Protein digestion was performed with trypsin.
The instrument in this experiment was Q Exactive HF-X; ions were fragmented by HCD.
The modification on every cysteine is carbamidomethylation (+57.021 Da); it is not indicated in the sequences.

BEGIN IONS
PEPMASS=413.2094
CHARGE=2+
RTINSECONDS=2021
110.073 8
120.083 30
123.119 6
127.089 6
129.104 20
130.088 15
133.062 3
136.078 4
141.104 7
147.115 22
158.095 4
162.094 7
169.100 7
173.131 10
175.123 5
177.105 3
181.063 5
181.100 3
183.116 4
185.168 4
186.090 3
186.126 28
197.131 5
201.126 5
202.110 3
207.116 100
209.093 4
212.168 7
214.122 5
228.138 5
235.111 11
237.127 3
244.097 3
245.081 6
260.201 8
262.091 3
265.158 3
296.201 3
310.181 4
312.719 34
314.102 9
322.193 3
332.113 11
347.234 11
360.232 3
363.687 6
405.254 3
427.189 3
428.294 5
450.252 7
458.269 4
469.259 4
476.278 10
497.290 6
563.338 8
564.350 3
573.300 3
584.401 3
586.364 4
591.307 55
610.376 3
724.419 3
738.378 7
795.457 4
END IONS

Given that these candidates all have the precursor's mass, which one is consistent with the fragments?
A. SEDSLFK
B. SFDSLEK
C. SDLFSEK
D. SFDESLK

D

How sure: 99%
Interpreted peaks: 120.083: immonium F, 129.104: y1-H2O, 130.088: y1-NH3, 147.115: y1, 173.131: internal SL-CO, 183.116: internal SL-H2O, 201.126: internal SL, 207.116: a2, 235.111: b2, 245.081: internal DE, 260.201: y2, 314.102: internal DES-H2O, 332.113: internal DES, 347.234: y3, 458.269: y4-H2O, 476.278: y4, 573.300: y5-H2O, 591.307: y5, 738.378: y6
Likely interfering peptide: NVINANLHNVK (3+, m/z 412.57): 214.122: b2, 360.232: y3, 497.290: y4, 610.376: y5, 724.419: y6, 795.457: y7